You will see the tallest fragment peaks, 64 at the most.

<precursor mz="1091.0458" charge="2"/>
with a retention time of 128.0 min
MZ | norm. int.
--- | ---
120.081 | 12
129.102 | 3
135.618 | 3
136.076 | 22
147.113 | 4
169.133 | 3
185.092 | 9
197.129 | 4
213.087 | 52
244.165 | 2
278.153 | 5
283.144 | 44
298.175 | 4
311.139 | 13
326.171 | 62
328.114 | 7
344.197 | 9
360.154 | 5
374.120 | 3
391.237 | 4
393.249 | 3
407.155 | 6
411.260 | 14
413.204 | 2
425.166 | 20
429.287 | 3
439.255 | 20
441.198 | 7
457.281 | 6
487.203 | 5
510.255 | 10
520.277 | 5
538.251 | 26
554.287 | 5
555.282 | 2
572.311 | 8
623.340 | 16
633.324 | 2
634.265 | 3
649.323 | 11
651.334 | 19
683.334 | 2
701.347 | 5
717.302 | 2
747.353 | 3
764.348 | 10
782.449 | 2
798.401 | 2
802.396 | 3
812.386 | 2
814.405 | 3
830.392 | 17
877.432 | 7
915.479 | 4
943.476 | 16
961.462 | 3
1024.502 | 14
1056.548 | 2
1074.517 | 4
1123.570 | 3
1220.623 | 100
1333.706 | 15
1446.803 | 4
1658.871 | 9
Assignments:
y1 +K: 147.113
y2 +M: 278.153
y3 +L: 391.237
y4 +E: 520.277
y5 +E: 649.323
y6 +D: 764.348
y7 +I: 877.432
y8 +F: 1024.502
y9 +V: 1123.570
y10 +P: 1220.623
y11 +L: 1333.706
y12 +L: 1446.803
y14 +PD: 1658.871
b2 +YF: 311.139
b8: 961.462
y1-H2O: 129.102
a2: 283.144
internal PV-CO: 169.133
internal PD-CO: 185.092
internal PV: 197.129
internal PD: 213.087
internal PDL: 326.171
internal DPD: 328.114
internal PVF: 344.197
internal FPD: 360.154
internal DEE: 374.120
internal PDPD: 425.166
internal PDLL: 439.255
internal DPDL: 441.198
internal LPVF: 457.281
internal IDEE: 487.203
internal PDPDL: 538.251
internal PVFID: 572.311
internal PDPDLL: 651.334
internal PVFIDE: 701.347
F immonium: 120.081
Y immonium: 136.076
Peptide call: YFPDPDLLPVFIDEELMK
Estimated confidence: secure
PTMs: none
Explained intensity: 80%
Bond coverage: 14 of 17
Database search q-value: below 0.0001
Protein match: Aspartyl/glutamyl-tRNA(Asn/Gln) amidotransferase subunit B (HCBAA847_1920, A0AAI8MP35)
Position in protein: 134-151
Species: Helicobacter cinaedi
Order not fixed by the main ion series: Y1-F2, P3-D4, P5-D6

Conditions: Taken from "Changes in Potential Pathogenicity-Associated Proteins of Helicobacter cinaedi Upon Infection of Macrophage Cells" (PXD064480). The analysed material came from Helicobacter cinaedi CCUG 18818 = ATCC BAA-847. The sample: strain: ATCC BAA-847. The peptides result from digestion with trypsin. The spectra were recorded on Q Exactive HF.